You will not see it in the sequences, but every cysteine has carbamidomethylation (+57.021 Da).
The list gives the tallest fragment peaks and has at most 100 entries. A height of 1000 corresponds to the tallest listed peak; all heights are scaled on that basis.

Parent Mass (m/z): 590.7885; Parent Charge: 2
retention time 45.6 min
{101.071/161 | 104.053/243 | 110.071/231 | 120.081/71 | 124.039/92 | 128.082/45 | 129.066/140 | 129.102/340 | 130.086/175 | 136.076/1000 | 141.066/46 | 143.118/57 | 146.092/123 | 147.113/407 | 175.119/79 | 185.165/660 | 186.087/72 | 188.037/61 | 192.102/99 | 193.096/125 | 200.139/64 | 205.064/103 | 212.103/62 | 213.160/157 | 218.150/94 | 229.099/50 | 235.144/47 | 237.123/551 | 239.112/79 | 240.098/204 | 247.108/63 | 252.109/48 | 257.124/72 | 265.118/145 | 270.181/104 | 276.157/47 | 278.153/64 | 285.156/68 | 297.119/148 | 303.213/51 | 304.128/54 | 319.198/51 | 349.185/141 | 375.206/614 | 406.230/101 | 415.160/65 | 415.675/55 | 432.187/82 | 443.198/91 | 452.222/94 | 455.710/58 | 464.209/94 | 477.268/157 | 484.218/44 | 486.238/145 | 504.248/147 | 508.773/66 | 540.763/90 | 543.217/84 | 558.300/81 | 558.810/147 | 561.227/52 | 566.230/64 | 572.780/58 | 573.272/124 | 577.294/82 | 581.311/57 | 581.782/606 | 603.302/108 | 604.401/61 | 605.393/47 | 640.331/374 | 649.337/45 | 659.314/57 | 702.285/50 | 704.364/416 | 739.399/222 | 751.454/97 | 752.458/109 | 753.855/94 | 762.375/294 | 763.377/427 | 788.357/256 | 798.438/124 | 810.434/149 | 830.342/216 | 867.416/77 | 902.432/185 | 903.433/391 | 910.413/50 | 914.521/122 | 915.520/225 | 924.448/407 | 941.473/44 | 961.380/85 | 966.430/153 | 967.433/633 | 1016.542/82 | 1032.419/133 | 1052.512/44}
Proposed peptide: QQGYTVEPMK
Probability correct: 0.99
Close rivals: -
PTMs: none | Calculated monoisotopic mass: 1179.5594 Da | Mass error: +2.6 ppm | Explained intensity: 36% | Cleavages seen: 7 of 9 | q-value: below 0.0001 | Precursor neutral mass: 1179.562 Da
Assigned peaks:
101.071: a1
104.053: Imm-M
129.102: y1-H2O
130.086: y1-NH3
136.076: Imm-Y
147.113: y1
239.112: b2-H2O
240.098: b2-NH3
257.124: b2
278.153: y2
297.119: b3-NH3
375.206: y3
486.238: y4-H2O
504.248: y4
561.227: b5-NH3
581.782: prec-H2O++
659.314: b6-H2O
704.364: y6
788.357: b7-H2O
924.448: y8
1052.512: y9
Apparently also in the isolation window: TYGGHGEQMAVYASTAK, 3+, precursor 590.94. Ions: y2 218.150, b2 265.118, y3 319.198, y4 406.230, y5 477.268, y6 640.331, b7 702.285, y7 739.399, y8 810.434, b8 830.342, y9 941.473, b9 961.380, b10 1032.419

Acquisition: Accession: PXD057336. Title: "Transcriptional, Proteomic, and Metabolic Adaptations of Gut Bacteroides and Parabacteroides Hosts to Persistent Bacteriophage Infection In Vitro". The peptides result from digestion with trypsin. Measured on Orbitrap Exploris 480 (HCD).